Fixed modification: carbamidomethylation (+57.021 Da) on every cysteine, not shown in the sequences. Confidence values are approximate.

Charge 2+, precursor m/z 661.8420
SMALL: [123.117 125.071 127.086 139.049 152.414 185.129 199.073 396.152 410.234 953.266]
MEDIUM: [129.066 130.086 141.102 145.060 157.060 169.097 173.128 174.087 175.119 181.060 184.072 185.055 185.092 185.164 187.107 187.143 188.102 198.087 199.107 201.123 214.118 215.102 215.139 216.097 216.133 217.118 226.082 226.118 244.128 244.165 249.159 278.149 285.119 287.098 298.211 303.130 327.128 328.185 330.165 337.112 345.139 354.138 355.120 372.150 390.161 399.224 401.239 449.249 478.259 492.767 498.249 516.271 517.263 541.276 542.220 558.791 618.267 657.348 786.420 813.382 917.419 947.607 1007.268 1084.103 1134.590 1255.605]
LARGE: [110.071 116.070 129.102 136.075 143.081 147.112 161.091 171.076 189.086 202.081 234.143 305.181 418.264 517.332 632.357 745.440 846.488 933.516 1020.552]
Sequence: unknown

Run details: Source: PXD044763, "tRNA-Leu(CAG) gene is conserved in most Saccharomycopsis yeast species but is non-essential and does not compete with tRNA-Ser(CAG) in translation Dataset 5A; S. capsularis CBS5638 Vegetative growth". Derived from Saccharomycopsis capsularis. Experimental condition: strain: CBS5638; material: cells; time: 3 days (vegetative growth); medium: YPD agar. The sample was digested using trypsin. Tandem mass spectra were obtained on Q Exactive. Where isotope peaks gave a fragment's charge, it was converted to its singly charged m/z.